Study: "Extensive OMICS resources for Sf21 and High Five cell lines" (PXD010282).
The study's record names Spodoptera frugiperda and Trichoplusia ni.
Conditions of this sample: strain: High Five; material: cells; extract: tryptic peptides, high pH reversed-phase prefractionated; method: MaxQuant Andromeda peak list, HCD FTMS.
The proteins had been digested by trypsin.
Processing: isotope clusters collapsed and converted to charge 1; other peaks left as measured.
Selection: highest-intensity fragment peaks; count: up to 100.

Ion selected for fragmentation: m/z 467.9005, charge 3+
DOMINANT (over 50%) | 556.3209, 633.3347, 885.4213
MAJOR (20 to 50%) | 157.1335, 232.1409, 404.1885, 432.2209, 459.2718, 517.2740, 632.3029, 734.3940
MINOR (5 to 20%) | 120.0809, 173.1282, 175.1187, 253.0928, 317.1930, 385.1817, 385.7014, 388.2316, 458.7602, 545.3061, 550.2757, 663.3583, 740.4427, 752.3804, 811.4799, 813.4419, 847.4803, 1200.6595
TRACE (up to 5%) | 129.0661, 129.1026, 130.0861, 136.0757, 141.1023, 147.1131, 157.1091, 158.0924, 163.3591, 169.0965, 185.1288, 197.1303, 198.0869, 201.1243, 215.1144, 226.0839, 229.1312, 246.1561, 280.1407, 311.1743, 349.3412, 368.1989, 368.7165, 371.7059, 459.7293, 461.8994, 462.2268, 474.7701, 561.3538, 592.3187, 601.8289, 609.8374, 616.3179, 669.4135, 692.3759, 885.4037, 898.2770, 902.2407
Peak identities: 175.1187 [y1 +R]; 232.1409 [y2 +G]; 404.1885 [y4 +GD]; 517.2740 [y5 +I]; 632.3029 [y6 +D]; 385.1817 [y7^2 +H]; 633.3347 [b5]; 385.7014 [b6^2 +H]; 885.4213 [b7 +D]; 157.1091 [y1-18]; 158.0924 [y1-17]; 215.1144 [y2-17]; 752.3804 [b6-18]; 461.8994 [parent-18^3]; 462.2268 [parent-17^3]; 253.0928 [DH internal]; 120.0809 [imm F]
Rank 1: RLTFDHDIGDGR (confidence 0.99)
Share of listed intensity explained: 48%
From protein: Ankyrin repeat and LEM domain-containing protein 2-like (LOC113499885, A0A7E5W6Y9)
Protein's organism: Trichoplusia ni
Order not fixed by the main ion series: R1-D5, G9-D10